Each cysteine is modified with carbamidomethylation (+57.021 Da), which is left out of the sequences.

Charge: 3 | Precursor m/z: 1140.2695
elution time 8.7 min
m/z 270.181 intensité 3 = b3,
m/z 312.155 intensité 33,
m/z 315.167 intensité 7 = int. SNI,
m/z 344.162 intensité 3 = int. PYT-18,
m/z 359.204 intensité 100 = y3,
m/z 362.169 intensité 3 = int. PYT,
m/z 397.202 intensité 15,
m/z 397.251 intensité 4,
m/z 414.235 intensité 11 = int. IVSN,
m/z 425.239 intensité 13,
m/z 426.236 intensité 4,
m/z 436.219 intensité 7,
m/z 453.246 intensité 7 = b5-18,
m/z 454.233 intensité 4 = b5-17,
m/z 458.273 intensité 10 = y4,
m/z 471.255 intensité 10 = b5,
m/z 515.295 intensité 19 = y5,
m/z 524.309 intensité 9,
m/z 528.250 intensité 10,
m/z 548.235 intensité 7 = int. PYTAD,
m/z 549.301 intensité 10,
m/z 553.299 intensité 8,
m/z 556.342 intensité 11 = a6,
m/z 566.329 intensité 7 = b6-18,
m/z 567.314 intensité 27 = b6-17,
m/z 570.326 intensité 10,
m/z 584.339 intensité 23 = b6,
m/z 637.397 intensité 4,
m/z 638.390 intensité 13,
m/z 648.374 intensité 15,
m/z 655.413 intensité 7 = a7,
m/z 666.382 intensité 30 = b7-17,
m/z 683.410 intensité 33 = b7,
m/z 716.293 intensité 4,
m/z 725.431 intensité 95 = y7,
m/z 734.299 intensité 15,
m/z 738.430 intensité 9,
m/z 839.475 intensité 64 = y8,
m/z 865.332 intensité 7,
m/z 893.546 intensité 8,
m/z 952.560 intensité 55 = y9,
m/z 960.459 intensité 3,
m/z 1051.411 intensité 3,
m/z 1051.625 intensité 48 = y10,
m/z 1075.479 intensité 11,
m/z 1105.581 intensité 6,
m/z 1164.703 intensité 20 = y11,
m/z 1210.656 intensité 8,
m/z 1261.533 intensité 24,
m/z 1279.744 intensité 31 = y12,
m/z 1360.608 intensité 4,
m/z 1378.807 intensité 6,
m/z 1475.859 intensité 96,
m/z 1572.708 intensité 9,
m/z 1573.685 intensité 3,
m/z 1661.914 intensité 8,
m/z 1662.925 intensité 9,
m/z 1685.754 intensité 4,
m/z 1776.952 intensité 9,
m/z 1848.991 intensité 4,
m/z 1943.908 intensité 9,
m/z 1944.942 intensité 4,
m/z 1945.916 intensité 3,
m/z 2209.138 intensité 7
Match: GIVSNIVPVADMPYTADGEPIDIVLNPLGVPSR - highly likely, 90%
Modified residues: none; Mass error: +0.4 ppm; Intensity explained: 60%; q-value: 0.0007; Protein match: Multifunctional fusion protein (rpoB, A0A387K270); Position in protein: 1102-1134; Taxon: Helicobacter pylori; Observed mass: 3417.787 Da

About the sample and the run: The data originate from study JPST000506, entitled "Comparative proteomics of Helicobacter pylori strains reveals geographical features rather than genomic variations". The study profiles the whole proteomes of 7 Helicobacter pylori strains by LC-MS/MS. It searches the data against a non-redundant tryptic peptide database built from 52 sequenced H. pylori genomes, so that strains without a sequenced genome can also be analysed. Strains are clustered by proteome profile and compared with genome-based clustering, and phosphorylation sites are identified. Recorded for this sample: organism: Helicobacter pylori. Proteins were digested with trypsin.